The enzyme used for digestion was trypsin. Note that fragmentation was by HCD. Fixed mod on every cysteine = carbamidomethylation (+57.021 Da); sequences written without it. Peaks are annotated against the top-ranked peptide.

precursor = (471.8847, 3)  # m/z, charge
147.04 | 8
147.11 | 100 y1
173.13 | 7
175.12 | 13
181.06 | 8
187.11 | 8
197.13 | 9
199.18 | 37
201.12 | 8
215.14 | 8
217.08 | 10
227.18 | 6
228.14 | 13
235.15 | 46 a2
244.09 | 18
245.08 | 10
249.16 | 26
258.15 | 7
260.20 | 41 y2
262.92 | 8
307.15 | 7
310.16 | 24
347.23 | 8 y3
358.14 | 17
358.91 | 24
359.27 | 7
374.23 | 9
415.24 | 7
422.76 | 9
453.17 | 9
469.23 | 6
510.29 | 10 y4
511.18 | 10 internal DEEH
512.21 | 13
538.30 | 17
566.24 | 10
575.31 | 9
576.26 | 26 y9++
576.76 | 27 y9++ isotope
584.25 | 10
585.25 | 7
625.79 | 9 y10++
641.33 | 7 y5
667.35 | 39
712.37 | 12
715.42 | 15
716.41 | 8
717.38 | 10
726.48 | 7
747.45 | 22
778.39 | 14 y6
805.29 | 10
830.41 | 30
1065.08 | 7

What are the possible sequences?
YVDEEHMYSLK
Match confidence: 0.99

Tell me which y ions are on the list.
y1, y2, y3, y4, y5, y6, y9 and y10.

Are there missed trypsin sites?
Missed sites: 0.